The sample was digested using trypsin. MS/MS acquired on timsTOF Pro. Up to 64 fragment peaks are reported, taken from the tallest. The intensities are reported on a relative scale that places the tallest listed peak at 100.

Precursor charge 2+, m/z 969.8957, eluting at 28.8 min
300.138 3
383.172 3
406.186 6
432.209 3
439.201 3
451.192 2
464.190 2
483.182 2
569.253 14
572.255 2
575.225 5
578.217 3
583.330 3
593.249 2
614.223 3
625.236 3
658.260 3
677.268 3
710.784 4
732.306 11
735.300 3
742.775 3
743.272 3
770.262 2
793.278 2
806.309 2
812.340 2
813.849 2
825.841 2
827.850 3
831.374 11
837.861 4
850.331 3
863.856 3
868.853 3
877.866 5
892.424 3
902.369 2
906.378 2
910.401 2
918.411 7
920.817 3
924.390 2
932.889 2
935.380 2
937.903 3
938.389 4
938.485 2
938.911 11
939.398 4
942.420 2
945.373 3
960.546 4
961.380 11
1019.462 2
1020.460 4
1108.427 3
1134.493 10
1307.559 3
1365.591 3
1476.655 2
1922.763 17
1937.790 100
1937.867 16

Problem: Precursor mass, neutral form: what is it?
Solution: M = (m/z − 1.00728) × 2 = 1937.777 Da.

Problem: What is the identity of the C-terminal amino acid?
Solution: R = arginine.

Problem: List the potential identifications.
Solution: GQNM[Oxidation]QTEDTSVYYC[Carbamidomethyl]AR (0.99)

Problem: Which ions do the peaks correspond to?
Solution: 406.186 y3, 569.253 y4, 732.306 y5, 831.374 y6, 918.411 y7, 1019.462 y8, 1134.493 y9, 575.225 b5, 1108.427 b10, 868.853 y14-NH3++, 932.889 y15-NH3++, 658.260 b6-H2O, 937.903 precursor-CH4SO++, 961.380 precursor-NH3++

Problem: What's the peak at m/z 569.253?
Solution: Identity of m/z 569.253: y4 - the last 4 residues (YCAR), charge 1+.